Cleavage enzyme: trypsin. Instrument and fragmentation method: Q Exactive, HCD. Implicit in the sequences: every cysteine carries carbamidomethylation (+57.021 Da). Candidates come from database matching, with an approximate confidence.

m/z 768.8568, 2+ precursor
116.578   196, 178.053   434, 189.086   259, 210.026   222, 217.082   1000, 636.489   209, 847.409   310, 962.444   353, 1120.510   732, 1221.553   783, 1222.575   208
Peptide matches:
#1 SEVTGTDTEDEVVR, probability 90%
Elemental formula: C61H101N17O29; Monoisotopic mass: 1535.6951 Da; Intensity explained: 73%; Backbone bonds with an ion: 5 of 13; Precursor neutral mass: 1535.699 Da; Order taken from the database: S1-E2, G5-T6, T8-R14
Peak labels:
116.578   196 = unknown, 178.053   434 = unknown, 189.086   259 = a2, 210.026   222 = unknown, 217.082   1000 = b2, 636.489   209 = unknown, 847.409   310 = y7, 962.444   353 = y8, 1120.510   732 = y10, 1221.553   783 = y11, 1222.575   208 = unknown